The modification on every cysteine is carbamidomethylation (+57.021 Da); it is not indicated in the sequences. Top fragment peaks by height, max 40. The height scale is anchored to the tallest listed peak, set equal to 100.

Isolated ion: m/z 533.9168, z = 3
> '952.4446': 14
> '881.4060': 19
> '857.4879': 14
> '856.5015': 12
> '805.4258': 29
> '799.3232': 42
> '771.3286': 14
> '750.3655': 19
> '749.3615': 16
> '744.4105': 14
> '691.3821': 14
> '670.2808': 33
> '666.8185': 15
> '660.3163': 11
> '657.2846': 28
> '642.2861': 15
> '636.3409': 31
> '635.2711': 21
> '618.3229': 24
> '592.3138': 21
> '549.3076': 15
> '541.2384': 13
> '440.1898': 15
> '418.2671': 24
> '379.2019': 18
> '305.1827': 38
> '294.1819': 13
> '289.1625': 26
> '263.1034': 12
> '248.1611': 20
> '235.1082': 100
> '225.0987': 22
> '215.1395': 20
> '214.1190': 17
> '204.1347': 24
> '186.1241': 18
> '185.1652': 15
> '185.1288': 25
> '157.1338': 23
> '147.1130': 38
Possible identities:
  EDGRTEEFSMLTGK | fairly confident, 90%
Modified residues: none
Formula: C66H106N18O26S
Calculated monoisotopic mass: 1598.7246 Da
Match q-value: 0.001
Measured neutral mass: 1598.729 Da
Ion assignments: y1 = 147.1130; y2 = 204.1347; y3 = 305.1827; y4 = 418.2671; y5 = 549.3076; y6 = 636.3409; y2-H2O = 186.1241; y6-H2O = 618.3229; b4-H2O = 440.1898; b5-H2O = 541.2384; b6-H2O = 670.2808; b7-H2O = 799.3232

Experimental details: The sample originates from Fusobacterium nucleatum subsp. nucleatum ATCC 23726. Recorded for this sample: strain: ATCC 23726; material: cells; genome: NZ_CP028109.1. Proteins were subjected to digestion with trypsin. The fragmentation method was HCD, and the measurements were made on Orbitrap Fusion.